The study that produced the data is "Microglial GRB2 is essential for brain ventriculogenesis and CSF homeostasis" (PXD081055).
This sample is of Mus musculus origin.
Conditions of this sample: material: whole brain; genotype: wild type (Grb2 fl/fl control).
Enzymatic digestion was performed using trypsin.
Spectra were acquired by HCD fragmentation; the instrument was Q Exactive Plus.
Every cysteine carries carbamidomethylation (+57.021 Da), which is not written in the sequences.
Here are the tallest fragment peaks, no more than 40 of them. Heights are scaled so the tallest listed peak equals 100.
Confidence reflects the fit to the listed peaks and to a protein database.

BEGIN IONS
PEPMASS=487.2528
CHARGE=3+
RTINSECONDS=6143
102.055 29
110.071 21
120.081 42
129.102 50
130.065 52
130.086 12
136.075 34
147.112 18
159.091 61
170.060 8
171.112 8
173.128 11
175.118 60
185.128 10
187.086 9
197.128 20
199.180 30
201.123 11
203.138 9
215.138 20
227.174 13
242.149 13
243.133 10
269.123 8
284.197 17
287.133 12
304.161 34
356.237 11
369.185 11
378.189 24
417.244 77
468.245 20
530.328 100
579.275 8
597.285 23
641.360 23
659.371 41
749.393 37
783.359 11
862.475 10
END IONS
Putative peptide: ELKDEWELLER
Probability: 0.99
Modifications: none
Elemental formula: C65H102N16O22
Theoretical neutral mass: 1458.7355 Da
Error: +0.8 ppm
Bonds covered: 6 of 10
Protein's organism: Mus musculus
Precursor neutral mass: 1458.737 Da
Peak assignments: 530.328 y4; 417.244 y3; 159.091 imm. W; 175.118 y1; 659.371 y5; 304.161 y2; 199.180 int LL-CO; 102.055 a1; 597.285 b5-H2O; 641.360 y5-H2O; 215.138 a2; 468.245 b4-H2O; 227.174 int LL; 287.133 y2-NH3; 783.359 b6-H2O; 243.133 b2